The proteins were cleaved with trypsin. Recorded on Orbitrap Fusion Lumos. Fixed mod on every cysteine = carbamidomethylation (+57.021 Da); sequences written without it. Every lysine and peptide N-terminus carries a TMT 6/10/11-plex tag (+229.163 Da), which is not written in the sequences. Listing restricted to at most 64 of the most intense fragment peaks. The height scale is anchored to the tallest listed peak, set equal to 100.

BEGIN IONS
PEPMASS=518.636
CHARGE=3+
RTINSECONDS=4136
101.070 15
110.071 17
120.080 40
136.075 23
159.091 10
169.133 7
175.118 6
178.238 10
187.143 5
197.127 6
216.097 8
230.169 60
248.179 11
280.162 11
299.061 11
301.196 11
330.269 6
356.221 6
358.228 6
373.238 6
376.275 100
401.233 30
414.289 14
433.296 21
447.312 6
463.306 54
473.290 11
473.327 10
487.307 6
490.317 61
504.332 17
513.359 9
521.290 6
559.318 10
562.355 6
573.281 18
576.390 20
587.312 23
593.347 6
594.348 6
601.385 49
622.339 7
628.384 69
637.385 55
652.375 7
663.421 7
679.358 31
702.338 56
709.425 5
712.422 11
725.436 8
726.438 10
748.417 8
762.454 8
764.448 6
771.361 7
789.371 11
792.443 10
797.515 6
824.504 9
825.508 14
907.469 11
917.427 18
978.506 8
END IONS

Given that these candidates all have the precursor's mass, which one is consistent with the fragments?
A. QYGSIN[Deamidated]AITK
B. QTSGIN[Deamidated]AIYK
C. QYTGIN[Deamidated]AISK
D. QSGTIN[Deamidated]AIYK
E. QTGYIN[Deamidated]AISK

The answer is C. Compare the matched b and y ions: 3 for A, 2 for B, 11 for C, 2 for D and 9 for E.

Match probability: 99%
Fragment matches:
101.070  Q immonium
136.075  Y immonium
230.169  intact tag
358.228  b1
376.275  y1
463.306  y2
521.290  b2
576.390  y3
594.348  a3
622.339  b3
679.358  b4
762.454  y5
764.448  a5
792.443  b5
907.469  b6
978.506  b7